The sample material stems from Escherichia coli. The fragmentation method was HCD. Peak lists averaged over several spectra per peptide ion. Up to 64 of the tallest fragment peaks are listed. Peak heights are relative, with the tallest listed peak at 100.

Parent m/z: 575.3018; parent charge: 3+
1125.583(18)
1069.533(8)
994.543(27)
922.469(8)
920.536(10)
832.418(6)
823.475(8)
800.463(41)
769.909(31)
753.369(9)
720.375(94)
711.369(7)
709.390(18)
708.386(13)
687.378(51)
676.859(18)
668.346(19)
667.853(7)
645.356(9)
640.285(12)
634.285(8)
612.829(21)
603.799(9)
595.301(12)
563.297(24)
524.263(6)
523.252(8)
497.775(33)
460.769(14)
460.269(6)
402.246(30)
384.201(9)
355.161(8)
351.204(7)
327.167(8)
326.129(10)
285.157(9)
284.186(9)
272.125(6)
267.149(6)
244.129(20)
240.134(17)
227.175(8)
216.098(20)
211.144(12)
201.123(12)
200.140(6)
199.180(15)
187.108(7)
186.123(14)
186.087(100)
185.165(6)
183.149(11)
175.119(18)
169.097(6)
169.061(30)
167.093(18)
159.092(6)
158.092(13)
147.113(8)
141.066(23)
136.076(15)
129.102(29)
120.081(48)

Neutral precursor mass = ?
A neutral mass of 1722.884 Da follows from (m/z − 1.00728) × 3.

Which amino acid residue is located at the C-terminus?
Arginine, written R.

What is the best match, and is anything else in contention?
#1 ANVSQVMH(cam)IIGDVAGR (almost certain)

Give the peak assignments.
  175.119 y1
  402.246 y4
  687.378 y7
  800.463 y8
  994.543 y9
  497.775 y9^2+
  1125.583 y10
  563.297 y10^2+
  612.829 y11^2+
  676.859 y12^2+
  720.375 y13^2+
  769.909 y14^2+
  186.087 b2
  285.157 b3
  711.369 b13^2+
  667.853 y12-18^2+
  668.346 y12-17^2+
  169.061 b2-17
  267.149 b3-18
  355.161 b4-17
  158.092 a2
  169.097 int(VS-18)
  187.108 int(VS)
  199.180 int(II-28)
  216.098 int(SQ)
  227.175 int(II)
  272.125 int(GDV)
  326.129 int(MH(cam))

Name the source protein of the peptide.
Ribose-phosphate pyrophosphokinase (prs, P0A717), residues 199 to 214.